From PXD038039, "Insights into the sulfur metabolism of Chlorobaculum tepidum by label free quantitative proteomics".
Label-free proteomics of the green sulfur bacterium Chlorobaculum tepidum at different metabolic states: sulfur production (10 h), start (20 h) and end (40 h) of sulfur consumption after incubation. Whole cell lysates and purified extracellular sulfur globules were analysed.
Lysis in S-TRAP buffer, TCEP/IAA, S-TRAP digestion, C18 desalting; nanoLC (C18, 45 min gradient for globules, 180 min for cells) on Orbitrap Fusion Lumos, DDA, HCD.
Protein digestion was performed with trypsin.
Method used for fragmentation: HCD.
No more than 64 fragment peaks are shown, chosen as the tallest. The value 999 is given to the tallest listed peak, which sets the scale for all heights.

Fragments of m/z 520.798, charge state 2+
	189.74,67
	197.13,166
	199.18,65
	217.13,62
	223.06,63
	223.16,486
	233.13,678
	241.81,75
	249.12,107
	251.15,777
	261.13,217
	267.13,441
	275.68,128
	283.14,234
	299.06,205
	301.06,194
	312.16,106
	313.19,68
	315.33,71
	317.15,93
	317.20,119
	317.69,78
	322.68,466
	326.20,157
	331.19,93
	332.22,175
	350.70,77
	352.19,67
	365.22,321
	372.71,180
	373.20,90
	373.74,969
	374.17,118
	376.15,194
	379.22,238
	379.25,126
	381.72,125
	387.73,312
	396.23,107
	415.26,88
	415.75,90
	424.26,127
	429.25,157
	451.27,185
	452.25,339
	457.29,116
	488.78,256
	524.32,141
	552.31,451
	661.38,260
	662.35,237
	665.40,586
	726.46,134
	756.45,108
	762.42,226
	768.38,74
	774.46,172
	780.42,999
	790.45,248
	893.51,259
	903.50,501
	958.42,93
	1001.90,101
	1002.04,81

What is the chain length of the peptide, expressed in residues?
9 residues long.

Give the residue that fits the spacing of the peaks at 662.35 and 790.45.
The gap amounts to 128.10; the matching residue is lysine (K) at residue mass 128.09.

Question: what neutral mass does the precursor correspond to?
Computed: 1039.581 Da. Method: (m/z − 1.00728) × 2.

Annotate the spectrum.
251.15 b2+; 223.16 a2+; 322.68 b6-NH3++; 267.13 y2+; 387.73 b7++; 661.38 b6+; 790.45 y7+; 379.22 b7-NH3++; 662.35 y6+; 283.14 internal PGQ; 774.46 b7+; 429.25 b8-H2O++; 379.25 b3+; 756.45 b7-H2O+; 249.12 y2-H2O+; 396.23 internal PGQI; 331.19 b6++

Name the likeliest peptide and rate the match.
HLKPGQITF
Confidence in the match: 95%

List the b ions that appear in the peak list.
b2, b3, b6 and b7.